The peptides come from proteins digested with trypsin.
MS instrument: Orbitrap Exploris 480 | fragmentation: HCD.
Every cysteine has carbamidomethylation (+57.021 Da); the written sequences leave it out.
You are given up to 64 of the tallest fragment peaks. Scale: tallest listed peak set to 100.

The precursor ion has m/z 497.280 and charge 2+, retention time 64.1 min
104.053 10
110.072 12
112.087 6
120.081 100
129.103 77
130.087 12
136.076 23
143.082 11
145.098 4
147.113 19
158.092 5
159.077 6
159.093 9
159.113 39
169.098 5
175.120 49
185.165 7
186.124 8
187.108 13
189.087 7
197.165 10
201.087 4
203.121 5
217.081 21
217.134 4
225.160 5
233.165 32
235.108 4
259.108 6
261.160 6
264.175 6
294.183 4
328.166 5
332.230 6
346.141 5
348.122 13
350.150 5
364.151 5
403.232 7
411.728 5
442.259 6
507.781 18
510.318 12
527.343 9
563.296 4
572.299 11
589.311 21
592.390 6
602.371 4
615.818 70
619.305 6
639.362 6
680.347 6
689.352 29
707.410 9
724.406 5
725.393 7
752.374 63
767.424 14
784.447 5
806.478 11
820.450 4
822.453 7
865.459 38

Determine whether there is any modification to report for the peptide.
No reportable modification.

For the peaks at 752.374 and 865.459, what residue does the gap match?
Gap of 113.085 observed, consistent with residue mass 113.084 for leucine or isoleucine (L/I).

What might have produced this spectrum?
1. KLYWLDR (confidence 99%)

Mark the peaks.
- 112.09: Imm-R-NH3
- 136.08: Imm-Y
- 158.09: y1-NH3
- 159.09: Imm-W
- 175.12: y1
- 225.16: b2-NH3
- 403.23: y3
- 589.31: y4
- 752.37: y5
- 865.46: y6